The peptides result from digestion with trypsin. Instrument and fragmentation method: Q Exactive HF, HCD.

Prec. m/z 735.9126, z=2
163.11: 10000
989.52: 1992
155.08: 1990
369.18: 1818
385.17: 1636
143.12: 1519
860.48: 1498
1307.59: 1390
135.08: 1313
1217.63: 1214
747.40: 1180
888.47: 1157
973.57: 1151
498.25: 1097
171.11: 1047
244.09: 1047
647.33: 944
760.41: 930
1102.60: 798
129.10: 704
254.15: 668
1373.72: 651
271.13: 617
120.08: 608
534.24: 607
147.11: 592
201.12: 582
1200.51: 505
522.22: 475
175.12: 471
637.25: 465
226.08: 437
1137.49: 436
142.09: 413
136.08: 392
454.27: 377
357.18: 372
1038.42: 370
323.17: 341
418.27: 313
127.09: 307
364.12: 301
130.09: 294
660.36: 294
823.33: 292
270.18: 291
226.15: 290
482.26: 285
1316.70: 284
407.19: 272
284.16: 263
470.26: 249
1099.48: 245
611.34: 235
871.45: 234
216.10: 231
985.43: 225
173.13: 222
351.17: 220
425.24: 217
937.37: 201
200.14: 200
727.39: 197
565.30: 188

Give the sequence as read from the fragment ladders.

The neutral mass is 1469.811 Da for the 2+ precursor at m/z 735.9126.

Here is the y series, read from the C-terminus and starting from water plus a proton (19.018):
y1 147.11: +128.09 = K
y(n) 418.27: +271.16 = a gap of unknown composition
y(n) 660.36: +242.09 = a gap that could be N + Q
y(n) 747.40: +87.04 = S
y(n) 860.48: +113.08 = L/I
y(n) 973.57: +113.09 = L/I
Difference between MH+ and the last y ion: 497.25 = a gap of unknown composition

b series (read from the N-terminus; start 1.007, a proton):
b1 142.09: +141.08 = V with the terminal +42.01
b2 271.13: +129.04 = E
b3 385.17: +114.04 = N
b4 498.25: +113.08 = L/I
b5 611.34: +113.09 = L/I

Result: (ac)-VENLLLS[gap 242.09][gap 271.16]K, incomplete where a mass is shown. Read L as L or I.

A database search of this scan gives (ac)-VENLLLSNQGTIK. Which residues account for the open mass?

The gap of 242.09 is NQ, calculated 242.102.
The gap of 271.16 is GTI, calculated 271.153.
The peptide's calculated mass is 1469.809 Da.

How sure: 90%
Identified fragments: b3 385.17; y8 860.48; y7 747.40; y9 973.57; b4 498.25; y1-18 129.10; b2 271.13; y1 147.11; b1 142.09; a3 357.18; y4 418.27; y1-17 130.09; y6 660.36; a4 470.26; b5 611.34